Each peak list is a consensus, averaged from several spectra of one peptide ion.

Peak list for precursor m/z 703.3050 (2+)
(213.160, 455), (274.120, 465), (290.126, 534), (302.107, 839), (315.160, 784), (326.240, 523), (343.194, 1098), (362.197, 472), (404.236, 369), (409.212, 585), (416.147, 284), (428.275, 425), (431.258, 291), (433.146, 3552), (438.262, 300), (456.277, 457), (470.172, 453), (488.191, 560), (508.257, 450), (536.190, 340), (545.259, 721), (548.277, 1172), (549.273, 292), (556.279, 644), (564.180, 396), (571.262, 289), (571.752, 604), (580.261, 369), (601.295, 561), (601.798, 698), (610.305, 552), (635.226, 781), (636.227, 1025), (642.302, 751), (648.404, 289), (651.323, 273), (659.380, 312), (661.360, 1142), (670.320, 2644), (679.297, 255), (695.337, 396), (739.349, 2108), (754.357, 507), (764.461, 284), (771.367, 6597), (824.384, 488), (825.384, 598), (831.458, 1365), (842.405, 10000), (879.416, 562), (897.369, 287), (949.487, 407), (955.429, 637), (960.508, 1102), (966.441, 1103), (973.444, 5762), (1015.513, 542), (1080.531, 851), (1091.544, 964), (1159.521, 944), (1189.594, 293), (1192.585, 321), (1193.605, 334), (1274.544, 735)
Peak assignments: 409.212 (y3 +YAR); 556.279 (y4 +F); 670.320 (y5 +N); 771.367 (y6 +T); 842.405 (y7 +A); 973.444 (y8 +M); 1159.521 (y9 +W); 580.261 (y9(2+)); 1274.544 (y10 +D); 433.146 (b3 +MDW); 564.180 (b4 +M); 635.226 (b5 +A); 824.384 (y7-H2O); 825.384 (y7-NH3); 955.429 (y8-H2O); 571.262 (y9-H2O(2+)); 571.752 (y9-NH3(2+)); 536.190 (a4); 302.107 (internal-DW)
Likeliest peptide: MDWMATNFYAR
Est. probability: 99%
Mods: none; Molecular formula: C63H88N16O17S2; Monoisotopic mass: 1404.5955 Da; Explained intensity: 57%

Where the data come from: Sample: Zea mays. Fragmentation: CID.